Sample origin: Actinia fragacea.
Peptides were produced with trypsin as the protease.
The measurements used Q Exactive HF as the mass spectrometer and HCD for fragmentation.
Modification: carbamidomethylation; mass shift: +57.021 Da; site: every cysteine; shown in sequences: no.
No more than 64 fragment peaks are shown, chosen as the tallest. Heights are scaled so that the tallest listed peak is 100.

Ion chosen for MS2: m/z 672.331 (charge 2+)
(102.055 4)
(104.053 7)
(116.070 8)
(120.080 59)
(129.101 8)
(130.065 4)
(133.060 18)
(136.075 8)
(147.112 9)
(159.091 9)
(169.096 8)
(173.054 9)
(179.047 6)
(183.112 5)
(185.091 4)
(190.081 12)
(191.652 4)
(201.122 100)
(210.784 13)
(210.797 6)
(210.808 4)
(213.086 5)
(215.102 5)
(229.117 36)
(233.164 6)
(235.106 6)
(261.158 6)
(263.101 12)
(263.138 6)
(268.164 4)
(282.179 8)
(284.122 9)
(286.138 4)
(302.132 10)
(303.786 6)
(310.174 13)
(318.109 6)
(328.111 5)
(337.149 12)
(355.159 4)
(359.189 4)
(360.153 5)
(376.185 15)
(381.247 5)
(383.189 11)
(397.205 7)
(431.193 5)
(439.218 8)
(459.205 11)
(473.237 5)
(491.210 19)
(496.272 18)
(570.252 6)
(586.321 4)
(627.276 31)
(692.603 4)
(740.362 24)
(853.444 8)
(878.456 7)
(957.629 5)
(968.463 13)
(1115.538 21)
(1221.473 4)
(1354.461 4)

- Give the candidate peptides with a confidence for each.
    DIFDIIGMEYK 0.99

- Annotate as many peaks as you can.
  102.06 = imm E; 104.05 = imm M; 120.08 = imm F; 129.10 = y1-H2O+; 136.08 = imm Y; 147.11 = y1+; 201.12 = a2+; 229.12 = b2+; 233.16 = internal IF-CO; 235.11 = internal FD-CO; 261.16 = internal IF; 263.10 = internal FD; 310.17 = y2+; 318.11 = internal GME; 376.19 = b3+; 431.19 = internal IGME; 439.22 = y3+; 491.21 = b4+; 570.25 = y4+; 627.28 = y5+; 740.36 = y6+; 853.44 = y7+; 968.46 = y8+; 1115.54 = y9+

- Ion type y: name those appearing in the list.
  y1, y2, y3, y4, y5, y6, y7, y8 and y9.

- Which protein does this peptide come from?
  DNA polymerase (LOC116302550, A0A6P8IMZ5, Actinia tenebrosa), residues 320 to 330.

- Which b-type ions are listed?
  b2, b3 and b4.